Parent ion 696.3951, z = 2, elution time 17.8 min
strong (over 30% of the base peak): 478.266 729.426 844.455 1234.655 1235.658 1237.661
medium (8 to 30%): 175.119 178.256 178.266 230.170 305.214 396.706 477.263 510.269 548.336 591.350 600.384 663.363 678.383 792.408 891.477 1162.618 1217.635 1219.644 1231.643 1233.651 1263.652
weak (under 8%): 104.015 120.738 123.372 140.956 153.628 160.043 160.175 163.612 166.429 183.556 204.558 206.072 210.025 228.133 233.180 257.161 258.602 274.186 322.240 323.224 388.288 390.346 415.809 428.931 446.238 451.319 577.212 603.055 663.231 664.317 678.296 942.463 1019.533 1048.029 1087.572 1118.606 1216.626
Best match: K[TMTpro]DDEVQVVR
Posterior probability: 80%
Other candidates: [TMTpro]-KDDEVQVVR 10%
Fragment annotation (top candidate): 175.119 = y1; 274.186 = y2; 600.384 = y5; 729.426 = y6; 844.455 = y7; 548.336 = b2; 663.363 = b3; 792.408 = b4; 396.706 = b4^2; 891.477 = b5; 446.238 = b5^2; 1019.533 = b6; 510.269 = b6^2; 1118.606 = b7; 257.161 = y2-17; 942.463 = y8-17; 305.214 = cleaved tag

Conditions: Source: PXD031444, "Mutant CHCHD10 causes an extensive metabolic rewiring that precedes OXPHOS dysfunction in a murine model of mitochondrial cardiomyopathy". The sample material stems from Mus musculus. The sample: material: heart. The sample was digested using trypsin. Mass spectrometer Orbitrap Fusion Lumos, fragmentation HCD.